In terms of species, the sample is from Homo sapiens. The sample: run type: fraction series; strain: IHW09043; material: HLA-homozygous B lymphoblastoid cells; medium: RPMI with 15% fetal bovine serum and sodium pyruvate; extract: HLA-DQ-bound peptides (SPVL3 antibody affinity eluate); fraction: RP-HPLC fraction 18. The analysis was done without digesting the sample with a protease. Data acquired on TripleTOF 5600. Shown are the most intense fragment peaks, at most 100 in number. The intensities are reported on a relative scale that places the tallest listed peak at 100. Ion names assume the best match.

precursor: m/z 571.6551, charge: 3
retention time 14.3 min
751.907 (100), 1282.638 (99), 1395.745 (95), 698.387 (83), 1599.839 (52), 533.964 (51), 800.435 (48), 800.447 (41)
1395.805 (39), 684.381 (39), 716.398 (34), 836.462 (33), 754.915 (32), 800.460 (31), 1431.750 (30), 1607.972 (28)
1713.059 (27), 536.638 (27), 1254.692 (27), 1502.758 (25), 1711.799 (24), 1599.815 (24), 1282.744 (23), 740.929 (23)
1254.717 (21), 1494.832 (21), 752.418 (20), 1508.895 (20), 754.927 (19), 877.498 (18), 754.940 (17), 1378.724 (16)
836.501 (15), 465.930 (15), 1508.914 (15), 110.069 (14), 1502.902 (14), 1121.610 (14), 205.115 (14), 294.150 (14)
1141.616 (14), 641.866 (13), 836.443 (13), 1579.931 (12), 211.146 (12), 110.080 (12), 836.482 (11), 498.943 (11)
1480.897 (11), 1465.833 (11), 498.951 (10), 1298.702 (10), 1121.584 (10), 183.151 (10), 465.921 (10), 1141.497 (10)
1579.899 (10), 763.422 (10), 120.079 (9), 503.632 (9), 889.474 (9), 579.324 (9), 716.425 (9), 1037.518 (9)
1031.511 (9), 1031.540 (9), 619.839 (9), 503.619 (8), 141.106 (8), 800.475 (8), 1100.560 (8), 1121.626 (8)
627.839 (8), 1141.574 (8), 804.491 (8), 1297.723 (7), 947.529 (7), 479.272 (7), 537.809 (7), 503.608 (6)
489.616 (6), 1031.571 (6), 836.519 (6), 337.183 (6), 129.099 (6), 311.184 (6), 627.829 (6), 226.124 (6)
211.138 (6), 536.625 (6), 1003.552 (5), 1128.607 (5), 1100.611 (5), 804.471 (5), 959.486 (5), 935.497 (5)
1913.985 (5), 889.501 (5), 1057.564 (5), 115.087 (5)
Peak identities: 110.069 [immonium H], 183.151 [a2], 205.115 [y2], 211.146 [b2], 311.184 [internal-GPR], 479.272 [internal-PAGPR], 533.964 [y16+++], 698.387 [b14++], 716.398 [y14++], 751.907 [y15++], 754.927 [b15++], 800.435 [y16++], 804.471 [b16++], 836.482 [y8], 877.498 [b9], 1031.571 [b11], 1121.610 [y11], 1378.724 [b14-NH3], 1395.745 [b14]
Call: LPAGPRPSTPGRAHLVS, 0.99
Mods: none
Molecular formula: C75H125N25O21
Calculated monoisotopic mass: 1711.9482 Da
Share of listed intensity explained: 31%
Backbone bonds with an ion: 9 of 16
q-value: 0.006
Source protein: C-C chemokine receptor type 10 (CCR10, P46092)
Measured neutral mass: 1711.943 Da